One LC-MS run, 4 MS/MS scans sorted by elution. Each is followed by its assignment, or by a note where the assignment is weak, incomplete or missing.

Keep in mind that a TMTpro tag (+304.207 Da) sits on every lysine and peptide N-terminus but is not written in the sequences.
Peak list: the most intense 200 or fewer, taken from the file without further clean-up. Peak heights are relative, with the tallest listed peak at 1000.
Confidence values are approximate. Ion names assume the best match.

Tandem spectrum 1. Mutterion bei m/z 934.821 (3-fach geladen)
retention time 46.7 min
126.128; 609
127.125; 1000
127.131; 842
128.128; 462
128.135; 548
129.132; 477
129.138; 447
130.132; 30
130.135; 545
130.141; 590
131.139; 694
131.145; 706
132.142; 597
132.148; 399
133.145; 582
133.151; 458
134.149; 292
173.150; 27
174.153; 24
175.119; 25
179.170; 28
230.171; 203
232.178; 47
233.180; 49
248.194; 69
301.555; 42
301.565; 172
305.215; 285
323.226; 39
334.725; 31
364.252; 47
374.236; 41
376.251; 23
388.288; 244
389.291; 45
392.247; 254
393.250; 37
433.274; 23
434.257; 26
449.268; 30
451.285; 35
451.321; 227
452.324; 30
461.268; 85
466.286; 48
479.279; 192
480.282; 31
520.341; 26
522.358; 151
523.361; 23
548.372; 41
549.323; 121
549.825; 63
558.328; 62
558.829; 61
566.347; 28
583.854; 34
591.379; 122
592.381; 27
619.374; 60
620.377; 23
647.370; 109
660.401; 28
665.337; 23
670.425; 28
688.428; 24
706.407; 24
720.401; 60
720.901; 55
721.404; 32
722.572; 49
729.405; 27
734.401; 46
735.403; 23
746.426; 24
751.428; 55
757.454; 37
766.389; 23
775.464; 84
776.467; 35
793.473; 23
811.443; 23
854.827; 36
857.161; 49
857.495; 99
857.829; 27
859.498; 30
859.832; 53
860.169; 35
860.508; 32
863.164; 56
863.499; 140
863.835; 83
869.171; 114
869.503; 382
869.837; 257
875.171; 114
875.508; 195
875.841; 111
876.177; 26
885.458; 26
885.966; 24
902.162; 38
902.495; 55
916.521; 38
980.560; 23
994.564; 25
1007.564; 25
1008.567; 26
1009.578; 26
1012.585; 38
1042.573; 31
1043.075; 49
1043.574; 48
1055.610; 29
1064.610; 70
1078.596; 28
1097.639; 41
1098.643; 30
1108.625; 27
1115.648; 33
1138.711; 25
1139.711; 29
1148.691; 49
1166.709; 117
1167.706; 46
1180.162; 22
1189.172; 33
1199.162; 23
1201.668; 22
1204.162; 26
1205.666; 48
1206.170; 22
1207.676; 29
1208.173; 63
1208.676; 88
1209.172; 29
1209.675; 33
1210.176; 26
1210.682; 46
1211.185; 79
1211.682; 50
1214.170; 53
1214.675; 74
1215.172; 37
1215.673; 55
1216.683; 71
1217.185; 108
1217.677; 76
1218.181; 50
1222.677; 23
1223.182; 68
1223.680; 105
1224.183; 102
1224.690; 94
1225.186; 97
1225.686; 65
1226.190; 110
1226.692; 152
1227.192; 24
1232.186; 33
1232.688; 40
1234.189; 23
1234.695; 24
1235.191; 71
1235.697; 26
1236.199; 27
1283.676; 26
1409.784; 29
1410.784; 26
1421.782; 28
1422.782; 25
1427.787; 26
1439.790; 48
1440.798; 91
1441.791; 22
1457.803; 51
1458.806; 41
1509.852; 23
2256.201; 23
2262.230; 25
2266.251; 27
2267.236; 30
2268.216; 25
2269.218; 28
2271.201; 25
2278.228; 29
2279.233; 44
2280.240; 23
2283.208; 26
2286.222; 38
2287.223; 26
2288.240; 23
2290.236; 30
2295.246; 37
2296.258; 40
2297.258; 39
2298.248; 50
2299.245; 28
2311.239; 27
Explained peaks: 451.321 y1+, 522.358 y2+, 392.247 b1+, 479.279 b2+, 647.370 b4+, 734.401 b5+, 1166.709 b6+, 583.854 b6++, 591.379 y3-H3PO4+, 775.464 y5-H3PO4+, 466.286 y6-H3PO4++, 1115.648 y8-H3PO4+, 461.268 b2-H2O+, 1148.691 b6-H2O+, 364.252 a1+, 451.285 a2+, 619.374 a4+, 706.407 a5+, 1138.711 a6+, 688.428 internal PASK, 305.215 whole tag, 126.128 tag reporter, 127.125 tag reporter, 127.131 tag reporter, 128.128 tag reporter, 128.135 tag reporter, 129.132 tag reporter, 129.138 tag reporter, 130.132 tag reporter, 130.135 tag reporter, 130.141 tag reporter, 131.139 tag reporter, 131.145 tag reporter, 132.142 tag reporter, 132.148 tag reporter, 133.145 tag reporter, 133.151 tag reporter, 134.149 tag reporter, 393.250 b1+ iso1, 452.324 y1+ iso1, 480.282 b2+ iso1, 523.361 y2+ iso1, 592.381 y3-H3PO4+ iso1, 620.377 a4+ iso1, 735.403 b5+ iso1, 776.467 y5-H3PO4+ iso1, 1139.711 a6+ iso1, 1167.706 b6+ iso1
Peptide call: SSPASKPGS(ph)TPSRPSS(ph)AK isolated at M+1
Est. probability: 0.55
Lower-ranked matches: SSPASKPGST(ph)PSRPSS(ph)AK isolated at M+1 - 0.35
Localization is not certain.

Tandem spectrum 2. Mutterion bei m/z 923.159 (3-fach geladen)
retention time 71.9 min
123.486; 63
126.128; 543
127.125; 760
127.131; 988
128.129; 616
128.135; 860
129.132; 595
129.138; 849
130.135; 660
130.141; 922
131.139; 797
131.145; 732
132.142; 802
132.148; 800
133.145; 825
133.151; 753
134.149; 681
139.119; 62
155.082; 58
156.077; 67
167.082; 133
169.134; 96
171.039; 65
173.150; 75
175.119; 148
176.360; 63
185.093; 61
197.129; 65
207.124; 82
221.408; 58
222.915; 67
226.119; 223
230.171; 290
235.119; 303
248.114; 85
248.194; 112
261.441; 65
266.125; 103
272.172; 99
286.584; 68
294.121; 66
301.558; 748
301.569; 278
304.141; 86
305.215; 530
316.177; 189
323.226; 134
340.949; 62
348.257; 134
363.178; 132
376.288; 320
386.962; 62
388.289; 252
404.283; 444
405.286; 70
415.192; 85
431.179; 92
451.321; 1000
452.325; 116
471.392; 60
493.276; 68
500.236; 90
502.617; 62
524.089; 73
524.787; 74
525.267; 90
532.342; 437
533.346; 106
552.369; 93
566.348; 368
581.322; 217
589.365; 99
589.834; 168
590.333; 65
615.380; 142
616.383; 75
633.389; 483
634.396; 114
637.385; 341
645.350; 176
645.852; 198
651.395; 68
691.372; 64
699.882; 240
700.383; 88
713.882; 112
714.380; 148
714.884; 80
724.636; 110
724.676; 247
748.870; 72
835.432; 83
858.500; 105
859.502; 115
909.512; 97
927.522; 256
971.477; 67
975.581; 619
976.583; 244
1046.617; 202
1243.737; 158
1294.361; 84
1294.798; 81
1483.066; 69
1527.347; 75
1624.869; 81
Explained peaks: 451.321 y1+, 566.348 y2+, 637.385 y3+, 975.581 y7+, 1046.617 y8+, 404.283 b1+, 532.342 b2+, 633.389 b3+, 858.500 b5+, 615.380 b3-H2O+, 927.522 b6-H3PO4+, 581.322 b8-H3PO4++, 645.350 b9-H3PO4++, 713.882 b10-H3PO4++, 376.288 a1+, 226.119 internal APG, 363.178 internal PHQ, 493.276 internal PVAPGA, 500.236 internal PHQH, 525.267 internal PGAIAD, 305.215 whole tag, 126.128 tag reporter, 127.125 tag reporter, 127.131 tag reporter, 128.129 tag reporter, 128.135 tag reporter, 129.132 tag reporter, 129.138 tag reporter, 130.135 tag reporter, 130.141 tag reporter, 131.139 tag reporter, 131.145 tag reporter, 132.142 tag reporter, 132.148 tag reporter, 133.145 tag reporter, 133.151 tag reporter, 134.149 tag reporter, 405.286 b1+ iso1, 452.325 y1+ iso1, 533.346 b2+ iso1, 616.383 b3-H2O+ iso1, 634.396 b3+ iso1, 645.852 b9-H3PO4++ iso1, 714.380 b10-H3PO4++ iso1, 714.884 b10-H3PO4++ iso2, 859.502 b5+ iso1, 976.583 y7+ iso1
Peptide call: VQTPQS(ph)PHQHPVAPGAIADK isolated at M+1
Est. probability: 0.99
Bonds covered: 9 of 19
Stretches of unproven order: P4-Q5, S6-V12, P14-I17

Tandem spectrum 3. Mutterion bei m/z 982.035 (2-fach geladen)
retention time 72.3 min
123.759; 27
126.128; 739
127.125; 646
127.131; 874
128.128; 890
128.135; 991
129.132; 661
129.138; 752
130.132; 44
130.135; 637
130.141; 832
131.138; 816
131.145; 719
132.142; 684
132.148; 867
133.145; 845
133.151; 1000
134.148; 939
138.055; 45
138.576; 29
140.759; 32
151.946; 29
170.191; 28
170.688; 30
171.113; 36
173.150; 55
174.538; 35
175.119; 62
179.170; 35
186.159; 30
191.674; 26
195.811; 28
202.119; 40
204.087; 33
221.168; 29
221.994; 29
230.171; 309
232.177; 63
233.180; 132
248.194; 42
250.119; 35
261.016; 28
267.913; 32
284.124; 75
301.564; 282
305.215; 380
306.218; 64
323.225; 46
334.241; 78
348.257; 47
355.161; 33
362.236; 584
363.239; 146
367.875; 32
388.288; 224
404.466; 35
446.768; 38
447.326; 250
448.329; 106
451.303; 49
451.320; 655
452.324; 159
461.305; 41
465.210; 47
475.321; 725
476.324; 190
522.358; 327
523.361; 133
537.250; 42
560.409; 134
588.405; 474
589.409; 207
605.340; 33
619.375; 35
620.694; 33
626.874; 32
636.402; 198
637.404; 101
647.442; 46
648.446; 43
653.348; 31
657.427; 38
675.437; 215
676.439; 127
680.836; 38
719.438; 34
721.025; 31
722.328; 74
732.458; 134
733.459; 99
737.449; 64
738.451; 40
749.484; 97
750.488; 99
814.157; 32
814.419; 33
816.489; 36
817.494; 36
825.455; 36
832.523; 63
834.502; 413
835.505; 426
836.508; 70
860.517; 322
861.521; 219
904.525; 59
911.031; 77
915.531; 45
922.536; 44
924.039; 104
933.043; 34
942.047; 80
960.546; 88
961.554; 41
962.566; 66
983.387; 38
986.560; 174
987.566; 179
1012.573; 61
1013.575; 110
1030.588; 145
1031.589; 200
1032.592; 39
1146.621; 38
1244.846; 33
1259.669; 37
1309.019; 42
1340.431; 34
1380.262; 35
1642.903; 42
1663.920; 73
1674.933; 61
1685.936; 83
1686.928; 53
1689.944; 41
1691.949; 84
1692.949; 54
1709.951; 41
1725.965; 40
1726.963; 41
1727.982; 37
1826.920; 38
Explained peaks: 451.320 y1+, 522.358 y2+, 636.402 y3+, 737.449 y4+, 834.502 y5+, 362.236 b1+, 475.321 b2+, 588.405 b3+, 675.437 b4+, 732.458 b5+, 860.517 b6+, 619.375 y3-NH3+, 719.438 y4-H2O+, 816.489 y5-H2O+, 657.427 b4-H2O+, 1030.588 b8-H3PO4+, 334.241 a1+, 447.326 a2+, 560.409 a3+, 647.442 a4+, 832.523 a6+, 305.215 whole tag, 126.128 tag reporter, 127.125 tag reporter, 127.131 tag reporter, 128.128 tag reporter, 128.135 tag reporter, 129.132 tag reporter, 129.138 tag reporter, 130.132 tag reporter, 130.135 tag reporter, 130.141 tag reporter, 131.138 tag reporter, 131.145 tag reporter, 132.142 tag reporter, 132.148 tag reporter, 133.145 tag reporter, 133.151 tag reporter, 134.148 tag reporter, 306.218 whole tag iso1, 363.239 b1+ iso1, 448.329 a2+ iso1, 452.324 y1+ iso1, 476.324 b2+ iso1, 523.361 y2+ iso1, 589.409 b3+ iso1, 637.404 y3+ iso1, 648.446 a4+ iso1, 676.439 b4+ iso1, 733.459 b5+ iso1, 738.451 y4+ iso1, 817.494 y5-H2O+ iso1, 835.505 y5+ iso1, 836.508 y5+ iso2, 861.521 b6+ iso1, 1031.589 b8-H3PO4+ iso1, 1032.592 b8-H3PO4+ iso2
Peptide call: GLLSGQTS(ph)PTNAK isolated at M+1
Est. probability: 0.90
Lower-ranked matches: GLLSGQT(ph)SPTNAK isolated at M+1 - 0.05
Localization is not certain.
Bonds covered: 11 of 12
Stretches of unproven order: T7-S8

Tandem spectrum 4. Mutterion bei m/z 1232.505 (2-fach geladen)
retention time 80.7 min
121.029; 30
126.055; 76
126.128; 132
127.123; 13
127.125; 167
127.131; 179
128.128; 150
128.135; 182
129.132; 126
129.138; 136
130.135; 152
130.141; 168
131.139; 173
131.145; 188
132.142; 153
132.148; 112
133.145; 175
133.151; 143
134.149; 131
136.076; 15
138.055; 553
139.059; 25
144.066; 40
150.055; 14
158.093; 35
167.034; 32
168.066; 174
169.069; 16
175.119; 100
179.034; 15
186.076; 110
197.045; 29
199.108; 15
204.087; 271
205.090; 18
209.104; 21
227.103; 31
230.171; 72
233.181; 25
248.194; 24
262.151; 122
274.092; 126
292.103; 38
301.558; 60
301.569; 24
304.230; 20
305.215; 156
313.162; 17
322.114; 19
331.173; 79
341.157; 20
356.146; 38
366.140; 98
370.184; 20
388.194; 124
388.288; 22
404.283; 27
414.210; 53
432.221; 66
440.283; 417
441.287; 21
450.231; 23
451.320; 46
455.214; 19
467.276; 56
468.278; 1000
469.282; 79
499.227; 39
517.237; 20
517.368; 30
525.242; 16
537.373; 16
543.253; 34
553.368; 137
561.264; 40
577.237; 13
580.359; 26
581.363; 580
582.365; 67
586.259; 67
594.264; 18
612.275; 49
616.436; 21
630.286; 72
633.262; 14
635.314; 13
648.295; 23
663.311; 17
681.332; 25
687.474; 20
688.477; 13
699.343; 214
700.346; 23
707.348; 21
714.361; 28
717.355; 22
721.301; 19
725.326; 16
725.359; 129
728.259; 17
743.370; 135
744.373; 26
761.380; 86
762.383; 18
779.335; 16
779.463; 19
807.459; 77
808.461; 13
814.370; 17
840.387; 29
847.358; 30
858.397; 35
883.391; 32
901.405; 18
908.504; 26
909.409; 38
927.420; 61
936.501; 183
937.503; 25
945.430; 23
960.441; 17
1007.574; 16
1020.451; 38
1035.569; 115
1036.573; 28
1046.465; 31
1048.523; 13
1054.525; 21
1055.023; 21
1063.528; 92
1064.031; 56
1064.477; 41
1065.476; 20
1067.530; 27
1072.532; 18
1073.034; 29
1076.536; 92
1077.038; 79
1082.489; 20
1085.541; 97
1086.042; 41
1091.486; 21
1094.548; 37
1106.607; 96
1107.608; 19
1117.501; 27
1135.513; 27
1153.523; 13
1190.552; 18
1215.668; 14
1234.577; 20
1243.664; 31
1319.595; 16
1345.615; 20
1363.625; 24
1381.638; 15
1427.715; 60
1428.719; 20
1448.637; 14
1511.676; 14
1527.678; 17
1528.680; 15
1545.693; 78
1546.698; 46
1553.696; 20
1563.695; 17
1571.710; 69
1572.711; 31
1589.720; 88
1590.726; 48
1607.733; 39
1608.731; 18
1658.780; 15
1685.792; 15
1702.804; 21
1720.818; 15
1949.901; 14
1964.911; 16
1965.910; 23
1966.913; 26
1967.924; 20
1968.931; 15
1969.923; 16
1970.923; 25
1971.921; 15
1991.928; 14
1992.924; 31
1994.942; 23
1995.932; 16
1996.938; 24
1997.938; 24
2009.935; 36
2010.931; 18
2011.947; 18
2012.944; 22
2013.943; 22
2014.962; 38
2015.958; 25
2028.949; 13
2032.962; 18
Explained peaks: 175.119 y1+, 262.151 y2+, 468.278 b1+, 581.363 b2+, 807.459 b4+, 936.501 b5+, 1035.569 b6+, 1106.607 b7+, 1243.664 b8+, 158.093 y1-NH3+, 331.173 y3-H3PO4+, 432.221 y4-H3PO4+, 561.264 y5-H3PO4+, 728.259 y6-H3PO4+, 1427.715 b10-H3PO4+, 714.361 b10-H3PO4++, 440.283 a1+, 553.368 a2+, 779.463 a4+, 908.504 a5+, 1007.574 a6+, 1215.668 a8+, 356.146 internal PEE, 455.214 internal PEEV, 663.311 internal PEEVAH, 136.076 Y immonium, 305.215 whole tag, 126.128 tag reporter, 127.123 tag reporter, 127.125 tag reporter, 127.131 tag reporter, 128.128 tag reporter, 128.135 tag reporter, 129.132 tag reporter, 129.138 tag reporter, 130.135 tag reporter, 130.141 tag reporter, 131.139 tag reporter, 131.145 tag reporter, 132.142 tag reporter, 132.148 tag reporter, 133.145 tag reporter, 133.151 tag reporter, 134.149 tag reporter, 441.287 a1+ iso1, 469.282 b1+ iso1, 582.365 b2+ iso1, 808.461 b4+ iso1, 937.503 b5+ iso1, 1036.573 b6+ iso1, 1107.608 b7+ iso1, 1428.719 b10-H3PO4+ iso1
Peptide call: YLPEEVAHS(ph)DIS(ph)ETS(ph)SR
Est. probability: 0.90
Lower-ranked matches: YLPEEVAHS(ph)DIS(ph)ET(ph)SSR - 0.05
Localization is not certain.
Bonds covered: 9 of 16
Stretches of unproven order: P3-E4, S9-S15

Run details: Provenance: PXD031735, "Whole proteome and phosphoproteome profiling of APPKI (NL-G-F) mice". Species of origin: Mus musculus. Brain proteome and phosphoproteome of APP knock-in (NL-G-F) mice were profiled with TMT labelling and compared with wild type controls to understand molecular changes in amyloid pathology. Sample details: material: brain. The digesting enzyme was trypsin. Mass spectrometer: Q Exactive HF. Fragmentation method: HCD.